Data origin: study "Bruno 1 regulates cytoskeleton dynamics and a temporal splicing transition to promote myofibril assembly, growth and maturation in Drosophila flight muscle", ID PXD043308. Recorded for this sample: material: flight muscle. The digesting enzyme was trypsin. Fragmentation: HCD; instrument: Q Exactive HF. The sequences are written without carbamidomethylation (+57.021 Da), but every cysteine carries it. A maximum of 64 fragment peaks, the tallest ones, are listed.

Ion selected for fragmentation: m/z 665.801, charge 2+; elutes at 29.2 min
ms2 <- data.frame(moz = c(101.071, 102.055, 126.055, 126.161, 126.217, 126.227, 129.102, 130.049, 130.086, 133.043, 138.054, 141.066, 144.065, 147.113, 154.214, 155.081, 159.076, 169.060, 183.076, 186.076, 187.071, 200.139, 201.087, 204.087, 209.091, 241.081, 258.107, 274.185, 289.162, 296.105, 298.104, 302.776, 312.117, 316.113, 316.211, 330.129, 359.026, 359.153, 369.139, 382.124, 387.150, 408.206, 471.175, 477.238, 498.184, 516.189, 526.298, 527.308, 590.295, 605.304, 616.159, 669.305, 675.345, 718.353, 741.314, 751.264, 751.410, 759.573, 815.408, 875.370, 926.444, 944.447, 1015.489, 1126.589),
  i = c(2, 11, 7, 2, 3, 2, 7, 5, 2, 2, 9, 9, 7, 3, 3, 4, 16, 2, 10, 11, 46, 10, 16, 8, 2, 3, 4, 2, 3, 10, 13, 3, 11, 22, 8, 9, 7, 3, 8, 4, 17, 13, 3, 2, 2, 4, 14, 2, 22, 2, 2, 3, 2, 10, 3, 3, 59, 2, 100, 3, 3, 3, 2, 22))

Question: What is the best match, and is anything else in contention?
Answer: GEEAEPGAPAM(ox)GAK (confidence 99%)

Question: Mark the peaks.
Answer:
E immonium 102.055
y1-H2O 129.102
y1-NH3 130.086
y1 147.113
int(PG) 155.081
a2 159.076
b2-H2O 169.060
int(EA-H2O) 183.076
b2 187.071
y2-H2O 200.139
int(EA) 201.087
b3-H2O 298.104
int(EEA-H2O) 312.117
b3 316.113
int(EEA) 330.129
a4 359.153
b4-H2O 369.139
b4 387.150
y9^2+ 408.206
b5-H2O 498.184
b5 516.189
y6-CH4SO 526.298
y6 590.295
y8 718.353
y9-CH4SO 751.410
y9 815.408
y10-H2O 926.444
y10 944.447
y11 1015.489

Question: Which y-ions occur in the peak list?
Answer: y1, y6, y8, y9, y10 and y11.

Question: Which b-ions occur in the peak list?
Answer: b2, b3, b4 and b5.

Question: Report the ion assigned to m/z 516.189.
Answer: Ion b5 is the peak at m/z 516.189: the first 5 residues (GEEAE), charge 1+.

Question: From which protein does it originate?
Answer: Bifunctional glutamate/proline--tRNA ligase (GluProRS, P28668), residues 1664 to 1677; it is shared, with other genes numbering 1.